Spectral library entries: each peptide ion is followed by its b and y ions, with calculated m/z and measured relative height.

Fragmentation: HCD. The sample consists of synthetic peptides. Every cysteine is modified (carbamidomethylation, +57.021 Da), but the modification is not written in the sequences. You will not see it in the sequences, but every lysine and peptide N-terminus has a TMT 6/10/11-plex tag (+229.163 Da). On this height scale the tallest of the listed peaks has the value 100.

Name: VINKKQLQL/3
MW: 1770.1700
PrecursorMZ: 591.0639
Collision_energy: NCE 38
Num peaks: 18
132.102 5 y1
260.160 12 y2
329.239 100 b1
373.245 2 y3
442.323 33 b2
457.315 23 b4(2+)
556.366 16 b3
608.413 16 y6(2+)
635.944 14 b5(2+)
665.435 44 y7(2+)
699.974 21 b6(2+)
721.977 72 y8(2+)
756.516 14 b7(2+)
820.545 2 b8(2+)
858.561 12 y5
913.624 2 b4
1329.862 2 y7
1442.946 2 y8

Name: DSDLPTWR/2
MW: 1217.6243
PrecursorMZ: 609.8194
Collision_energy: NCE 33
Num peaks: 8
175.119 36 y1
345.197 14 b1
547.256 100 b3
559.299 9 y4
660.340 32 b4
672.383 68 y5
858.441 14 b6
874.442 9 y7

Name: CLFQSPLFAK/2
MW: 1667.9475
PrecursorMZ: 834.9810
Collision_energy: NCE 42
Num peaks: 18
376.276 45 y1
390.201 100 b1
447.313 35 y2
503.285 53 b2
594.381 28 y3
650.353 46 b3
707.465 6 y4
778.412 44 b4
804.518 39 y5
865.444 26 b5
891.550 16 y6
962.497 1 b6
1019.609 5 y7
1075.581 7 b7
1166.677 3 y8
1222.649 4 b8
1279.761 2 y9
1293.686 2 b9

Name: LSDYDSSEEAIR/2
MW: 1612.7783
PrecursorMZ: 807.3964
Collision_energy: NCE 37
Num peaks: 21
175.119 77 y1
288.203 8 y2
343.254 37 b1
359.240 42 y3
430.286 13 b2
488.283 33 y4
545.313 74 b3
617.325 4 y5
704.357 7 y6
708.377 14 b4
791.389 100 y7
823.404 58 b5
906.416 9 y8
910.436 18 b6
997.468 16 b7
1069.480 56 y9
1126.510 23 b8
1184.507 9 y10
1255.553 25 b9
1271.539 35 y11
1326.590 16 b10

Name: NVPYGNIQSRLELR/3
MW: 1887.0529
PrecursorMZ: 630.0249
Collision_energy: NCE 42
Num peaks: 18
175.119 61 y1
288.203 65 y2
344.213 87 b1
387.235 1 y6(2+)
417.246 5 y3
443.282 100 b2
530.330 8 y4
540.334 4 b3
593.339 3 y10(2+)
674.870 2 y11(2+)
679.873 3 b10(2+)
703.398 6 b4
723.397 17 y12(2+)
760.419 11 b5
772.931 3 y13(2+)
800.936 3 b12(2+)
874.462 13 b6
987.546 1 b7

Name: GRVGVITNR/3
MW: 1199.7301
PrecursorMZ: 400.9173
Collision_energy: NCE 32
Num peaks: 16
175.119 88 y1
222.150 27 b2(2+)
252.150 8 y4(2+)
289.162 12 y2
300.195 4 b4(2+)
349.729 23 b5(2+)
390.210 85 y3
406.271 38 b6(2+)
443.293 12 b2
456.795 31 b7(2+)
503.294 100 y4
513.817 54 b8(2+)
602.362 19 y5
659.383 50 y6
698.451 4 b5
758.452 23 y7

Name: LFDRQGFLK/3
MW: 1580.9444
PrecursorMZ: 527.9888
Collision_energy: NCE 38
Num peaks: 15
343.254 26 b1
376.276 100 y1
381.229 25 b4(2+)
473.769 8 b6(2+)
489.308 43 y6(2+)
489.360 47 y2
490.323 17 b2
547.303 12 b7(2+)
603.845 9 b8(2+)
605.350 51 b3
620.356 17 y8(2+)
636.428 18 y3
693.450 36 y4
761.451 6 b4
821.508 17 y5

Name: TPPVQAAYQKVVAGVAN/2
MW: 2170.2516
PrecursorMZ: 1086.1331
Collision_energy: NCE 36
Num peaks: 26
133.061 2 y1
204.098 5 y2
331.218 100 b1
360.188 1 y4
431.225 1 y5
530.293 2 y6
624.392 9 b4
752.450 11 b5
771.956 30 b10(2+)
821.490 32 b11(2+)
823.488 9 b6
871.024 25 b12(2+)
894.525 6 b7
906.543 17 b13(2+)
921.028 27 y16(2+)
935.054 28 b14(2+)
984.588 13 b15(2+)
986.620 5 y8
1020.106 8 b16(2+)
1057.588 4 b8
1114.678 3 y9
1185.646 3 b9
1277.741 3 y10
1348.779 2 y11
1419.816 2 y12
1547.874 2 y13

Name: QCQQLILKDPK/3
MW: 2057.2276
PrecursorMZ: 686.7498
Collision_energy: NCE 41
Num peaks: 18
358.229 14 b1
376.276 10 y1
473.328 100 y2
518.259 8 b2
529.852 2 y5(2+)
588.355 5 y3
642.936 1 y7(2+)
646.318 8 b3
735.947 4 b8(2+)
774.377 21 b4
793.460 24 b9(2+)
851.010 3 y10(2+)
887.461 20 b5
945.613 3 y4
1000.545 13 b6
1058.697 4 y5
1113.629 8 b7
1171.781 2 y6